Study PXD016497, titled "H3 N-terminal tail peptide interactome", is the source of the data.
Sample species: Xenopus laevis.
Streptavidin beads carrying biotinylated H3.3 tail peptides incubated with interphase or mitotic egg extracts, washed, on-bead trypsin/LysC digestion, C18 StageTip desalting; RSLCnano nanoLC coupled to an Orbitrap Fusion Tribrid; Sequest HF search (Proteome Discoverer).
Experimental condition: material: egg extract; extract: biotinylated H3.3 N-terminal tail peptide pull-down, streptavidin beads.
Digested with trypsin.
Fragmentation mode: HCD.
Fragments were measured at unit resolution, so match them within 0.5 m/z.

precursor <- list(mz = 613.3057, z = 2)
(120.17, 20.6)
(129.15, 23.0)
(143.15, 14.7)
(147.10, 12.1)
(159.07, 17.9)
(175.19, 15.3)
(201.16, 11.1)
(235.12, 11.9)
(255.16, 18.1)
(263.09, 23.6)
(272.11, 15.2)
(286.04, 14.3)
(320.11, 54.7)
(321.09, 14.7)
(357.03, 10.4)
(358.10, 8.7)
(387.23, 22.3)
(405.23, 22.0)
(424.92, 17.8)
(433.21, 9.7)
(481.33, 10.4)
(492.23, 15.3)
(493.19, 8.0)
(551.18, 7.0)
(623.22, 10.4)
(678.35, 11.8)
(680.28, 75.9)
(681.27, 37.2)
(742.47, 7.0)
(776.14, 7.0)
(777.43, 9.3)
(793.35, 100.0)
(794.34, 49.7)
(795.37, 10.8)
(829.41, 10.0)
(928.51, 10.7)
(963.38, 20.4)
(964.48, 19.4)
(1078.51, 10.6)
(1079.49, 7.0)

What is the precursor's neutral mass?
Taking the proton mass 1.00728 off the m/z and then multiplying by 2 gives 1224.597 Da.

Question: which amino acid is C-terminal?
Arginine (R).

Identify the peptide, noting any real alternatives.
FDGILGMGYPR, 0.99

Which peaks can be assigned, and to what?
175.19,y1
235.12,a2
255.16,y2-NH3
263.09,b2
272.11,y2
320.11,b3
405.23,a4
433.21,b4
492.23,y4
623.22,y5
680.28,y6
681.27,y6 13C
793.35,y7
794.34,y7 13C
963.38,y9
1078.51,y10
1079.49,y10 13C